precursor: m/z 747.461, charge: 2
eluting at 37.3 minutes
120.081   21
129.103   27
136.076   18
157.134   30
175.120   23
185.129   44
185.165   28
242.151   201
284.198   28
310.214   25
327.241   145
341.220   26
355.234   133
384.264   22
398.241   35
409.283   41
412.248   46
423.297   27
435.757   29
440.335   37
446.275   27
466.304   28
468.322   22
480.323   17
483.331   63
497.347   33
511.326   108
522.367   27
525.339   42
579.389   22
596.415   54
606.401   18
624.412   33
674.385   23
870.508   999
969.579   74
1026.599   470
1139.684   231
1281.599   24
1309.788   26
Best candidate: LAGLLGVPVVETVAR
Assignment confidence: confident, 99%
Alternatives: -
Mods: none
Chemical formula: C68H120N18O19
Monoisotopic mass: 1492.8977 Da
Explained intensity: 82%
Cleavages seen: 9 of 14
Source protein: Ferrous iron transport protein B (feoB, Q728N2)
Position in protein: 134-148
Ions assigned: a2 at 157.13, y1 at 175.12, b2 at 185.13, b3 at 242.15, GLL internal at 284.20, a4 at 327.24, GLLG internal at 341.22, b4 at 355.23, y8^2 at 435.76, y4 at 446.28, b5 at 468.32, a6 at 497.35, b6 at 525.34, a7 at 596.42, b7-18 at 606.40, b7 at 624.41, y6 at 674.39, y8 at 870.51, y9 at 969.58, y10 at 1026.60, y11 at 1139.68, y13 at 1309.79

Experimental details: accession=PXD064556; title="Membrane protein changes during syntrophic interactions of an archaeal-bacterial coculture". Organisms in this study: Nitratidesulfovibrio vulgaris str. Hildenborough and Methanococcus maripaludis S2. The sample: material: whole cells; medium: CCMA medium, anaerobic, 37 °C; time: stationary phase. The peptides come from proteins digested with trypsin. Instrument: Orbitrap Exploris 480 (fragmentation by HCD).